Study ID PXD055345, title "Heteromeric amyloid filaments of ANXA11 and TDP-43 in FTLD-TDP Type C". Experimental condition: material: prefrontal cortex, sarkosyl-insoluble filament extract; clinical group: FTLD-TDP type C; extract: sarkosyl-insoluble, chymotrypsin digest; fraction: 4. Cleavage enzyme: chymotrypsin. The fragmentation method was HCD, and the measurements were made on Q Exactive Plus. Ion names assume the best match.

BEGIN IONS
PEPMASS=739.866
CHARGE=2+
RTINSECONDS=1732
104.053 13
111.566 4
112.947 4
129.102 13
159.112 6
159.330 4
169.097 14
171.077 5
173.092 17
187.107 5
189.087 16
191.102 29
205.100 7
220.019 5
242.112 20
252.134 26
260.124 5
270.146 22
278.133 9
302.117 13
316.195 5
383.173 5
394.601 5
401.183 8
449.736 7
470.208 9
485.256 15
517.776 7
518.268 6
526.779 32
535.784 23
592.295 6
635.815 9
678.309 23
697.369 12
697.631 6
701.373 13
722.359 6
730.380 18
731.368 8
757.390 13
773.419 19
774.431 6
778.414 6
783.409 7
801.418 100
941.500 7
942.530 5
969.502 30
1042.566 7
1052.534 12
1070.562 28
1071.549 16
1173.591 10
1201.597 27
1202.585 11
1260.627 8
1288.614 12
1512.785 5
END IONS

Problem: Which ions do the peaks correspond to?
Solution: 191.102 y2 +TA, 278.133 y3 +S, 678.309 y7, 187.107 b2 +SV, 730.380 b7, 801.418 b8 +A, 449.736 b9++ +P, 969.502 b10 +A, 485.256 b10++, 1070.562 b11 +T, 535.784 b11++, 1201.597 b12 +M, 1288.614 b13 +S, 173.092 y2-H2O, 260.124 y3-H2O, 169.097 b2-H2O, 783.409 b8-H2O, 1052.534 b11-H2O, 526.779 b11-H2O++, 592.295 b12-H2O++, 635.815 b13-H2O++, 159.112 a2, 773.419 a8, 1042.566 a11, 1260.627 a13, 171.077 ST-H2O internal, 189.087 ST internal, 252.134 TAP-H2O internal, 270.146 TAP internal, 401.183 PATM internal, 104.053 imm. M

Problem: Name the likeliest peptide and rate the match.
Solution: SVGRQTTAPATMSTA
Confidence: confident, 99%